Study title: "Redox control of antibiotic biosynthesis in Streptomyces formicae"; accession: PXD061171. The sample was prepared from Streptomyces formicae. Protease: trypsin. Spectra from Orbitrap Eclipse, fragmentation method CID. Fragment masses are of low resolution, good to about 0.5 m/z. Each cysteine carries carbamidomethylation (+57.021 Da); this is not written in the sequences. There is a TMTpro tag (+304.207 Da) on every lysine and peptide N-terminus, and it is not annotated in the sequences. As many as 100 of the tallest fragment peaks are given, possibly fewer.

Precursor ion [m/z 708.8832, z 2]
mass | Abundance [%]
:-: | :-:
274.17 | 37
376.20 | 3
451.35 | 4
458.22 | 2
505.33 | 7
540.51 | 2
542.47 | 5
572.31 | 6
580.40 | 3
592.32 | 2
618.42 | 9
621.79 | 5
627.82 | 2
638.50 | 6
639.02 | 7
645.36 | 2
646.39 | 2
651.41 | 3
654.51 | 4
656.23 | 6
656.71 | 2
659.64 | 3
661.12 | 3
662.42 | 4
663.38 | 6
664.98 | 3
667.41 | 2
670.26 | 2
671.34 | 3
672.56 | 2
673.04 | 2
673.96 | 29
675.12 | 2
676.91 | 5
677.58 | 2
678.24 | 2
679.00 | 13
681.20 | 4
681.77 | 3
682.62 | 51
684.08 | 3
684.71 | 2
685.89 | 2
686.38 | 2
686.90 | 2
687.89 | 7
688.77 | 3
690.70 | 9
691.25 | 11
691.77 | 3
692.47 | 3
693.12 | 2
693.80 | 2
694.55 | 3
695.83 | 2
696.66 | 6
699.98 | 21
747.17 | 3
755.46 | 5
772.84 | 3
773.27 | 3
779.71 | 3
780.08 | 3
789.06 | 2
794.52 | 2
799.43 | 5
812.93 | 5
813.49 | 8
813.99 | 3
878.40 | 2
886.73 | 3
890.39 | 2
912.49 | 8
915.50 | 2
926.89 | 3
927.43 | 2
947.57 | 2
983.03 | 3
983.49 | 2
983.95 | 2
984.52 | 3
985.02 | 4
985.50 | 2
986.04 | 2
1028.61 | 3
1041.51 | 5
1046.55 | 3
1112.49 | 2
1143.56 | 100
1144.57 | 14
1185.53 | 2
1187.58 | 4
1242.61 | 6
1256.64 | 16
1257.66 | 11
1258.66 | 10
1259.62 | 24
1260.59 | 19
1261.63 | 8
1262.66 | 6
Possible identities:
1. AELHCLDVR: 99%
Mods: only the fixed ones | Cleavages seen: 8 of 8 | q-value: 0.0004 | Protein match: Ricin B lectin domain-containing protein (KY5_6830, A0A291QJV3) | Residues: 77-85
Fragment assignments:
274.17 y2
662.42 y5
799.43 y6
912.49 y7
1041.51 y8
376.20 b1
505.33 b2
618.42 b3
755.46 b4
915.50 b5
1028.61 b6
1143.56 b7
1242.61 b8
645.36 y5-NH3
699.98 precursor-H2O++
1144.57 b7 isotope